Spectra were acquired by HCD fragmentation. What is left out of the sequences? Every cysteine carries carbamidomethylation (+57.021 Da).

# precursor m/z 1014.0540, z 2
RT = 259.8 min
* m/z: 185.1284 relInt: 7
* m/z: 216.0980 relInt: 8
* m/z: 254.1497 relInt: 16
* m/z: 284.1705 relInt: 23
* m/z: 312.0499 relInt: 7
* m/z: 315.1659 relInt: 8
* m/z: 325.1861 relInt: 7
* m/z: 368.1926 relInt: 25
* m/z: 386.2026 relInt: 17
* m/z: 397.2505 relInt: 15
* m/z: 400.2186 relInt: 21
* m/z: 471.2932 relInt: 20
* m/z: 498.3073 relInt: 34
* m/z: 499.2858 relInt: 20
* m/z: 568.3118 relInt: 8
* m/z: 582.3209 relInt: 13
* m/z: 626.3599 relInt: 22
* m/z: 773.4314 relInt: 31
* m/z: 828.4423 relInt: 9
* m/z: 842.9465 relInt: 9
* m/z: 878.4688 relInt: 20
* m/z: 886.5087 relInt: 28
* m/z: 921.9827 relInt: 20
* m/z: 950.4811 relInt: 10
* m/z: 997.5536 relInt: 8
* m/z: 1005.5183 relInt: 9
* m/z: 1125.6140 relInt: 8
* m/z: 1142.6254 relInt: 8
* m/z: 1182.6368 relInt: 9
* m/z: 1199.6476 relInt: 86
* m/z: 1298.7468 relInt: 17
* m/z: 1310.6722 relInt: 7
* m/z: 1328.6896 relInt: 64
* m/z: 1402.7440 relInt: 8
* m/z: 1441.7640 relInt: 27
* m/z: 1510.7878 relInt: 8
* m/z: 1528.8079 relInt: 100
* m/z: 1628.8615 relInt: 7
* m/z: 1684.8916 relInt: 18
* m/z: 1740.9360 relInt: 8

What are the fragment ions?
284.17 (y2) | 397.25 (y3) | 498.31 (y4) | 626.36 (y5) | 773.43 (y6) | 886.51 (y7) | 1142.63 (y9) | 1199.65 (y10) | 1328.69 (y11) | 1441.76 (y12) | 1528.81 (y13) | 1684.89 (y15) | 842.95 (y15++) | 878.47 (y16++) | 921.98 (y17++) | 185.13 (b2) | 400.22 (b5) | 499.29 (b6) | 828.44 (b9) | 997.55 (y8-NH3) | 1125.61 (y9-NH3) | 1310.67 (y11-H2O) | 1510.79 (y13-H2O) | 254.15 (b3-H2O) | 325.19 (b4-H2O) | 568.31 (b7-H2O) | 471.29 (a6) | 216.10 (int SAG) | 315.17 (int SAGV)

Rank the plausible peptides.
AISAGVSLEGQQLFQTIHK
Confidence: very high

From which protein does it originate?
Protein LSM12 (LSM12, Q3MHD2), residues 104 to 122.

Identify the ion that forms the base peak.
You are looking at y13 at m/z 1528.8079, which corresponds to the last 13 residues (SLEGQQLFQTIHK), charge 1+.

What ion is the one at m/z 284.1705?
The peak at m/z 284.1705 is assigned to y2, which represents the last 2 residues (HK), charge 1+.